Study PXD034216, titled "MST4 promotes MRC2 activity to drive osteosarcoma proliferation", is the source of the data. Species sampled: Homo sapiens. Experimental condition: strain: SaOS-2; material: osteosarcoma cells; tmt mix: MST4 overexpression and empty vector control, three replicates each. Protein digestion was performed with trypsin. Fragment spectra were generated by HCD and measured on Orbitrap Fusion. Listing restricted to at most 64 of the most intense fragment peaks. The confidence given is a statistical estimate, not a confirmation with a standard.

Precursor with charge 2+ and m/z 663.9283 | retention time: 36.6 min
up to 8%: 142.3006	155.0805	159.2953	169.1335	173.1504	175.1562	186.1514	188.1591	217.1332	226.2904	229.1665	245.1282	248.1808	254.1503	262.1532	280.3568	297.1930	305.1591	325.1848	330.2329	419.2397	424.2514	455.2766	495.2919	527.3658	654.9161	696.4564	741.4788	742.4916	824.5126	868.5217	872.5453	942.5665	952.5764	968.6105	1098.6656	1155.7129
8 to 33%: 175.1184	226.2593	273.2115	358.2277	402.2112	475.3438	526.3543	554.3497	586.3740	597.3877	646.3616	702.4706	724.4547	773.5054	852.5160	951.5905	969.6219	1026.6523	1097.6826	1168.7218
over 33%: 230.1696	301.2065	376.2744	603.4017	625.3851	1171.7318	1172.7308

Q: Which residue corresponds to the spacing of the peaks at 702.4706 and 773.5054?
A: Delta = 71.0348; match: alanine (A) (residue mass 71.0371).

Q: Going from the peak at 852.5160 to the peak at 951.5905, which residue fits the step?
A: The gap amounts to 99.0745; the matching residue is valine (V) at residue mass 99.0684.

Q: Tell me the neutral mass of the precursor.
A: From (m/z − 1.00728) × 2 we get 1325.842 Da.

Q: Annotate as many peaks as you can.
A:
376.2744: y1 +K[TMT6plex]
475.3438: y2 +V
603.4017: y3 +Q
702.4706: y4 +V
773.5054: y5 +A
969.6219: y7 +PV
1026.6523: y8 +G
301.2065: b1 +[TMT6plex]-A
358.2277: b2 +G
455.2766: b3 +P
554.3497: b4 +V
625.3851: b5 +A
724.4547: b6 +V
852.5160: b7 +Q
951.5905: b8 +V
586.3740: y3-NH3
273.2115: a1
330.2329: a2
526.3543: a4
597.3877: a5
696.4564: a6
824.5126: a7
654.9161: prec-H2O++
155.0805: internal GP
254.1503: internal GPV
325.1848: internal GPVA
495.2919: internal PVAVQ
230.1696: intact tag

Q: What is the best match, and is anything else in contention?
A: [TMT6plex]-AGPVAVQVK[TMT6plex]
Confidence: 99%

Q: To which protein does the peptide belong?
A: Treacle protein (TCOF1, Q13428), residues 592 to 600.

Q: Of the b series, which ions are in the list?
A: b1, b2, b3, b4, b5, b6, b7 and b8.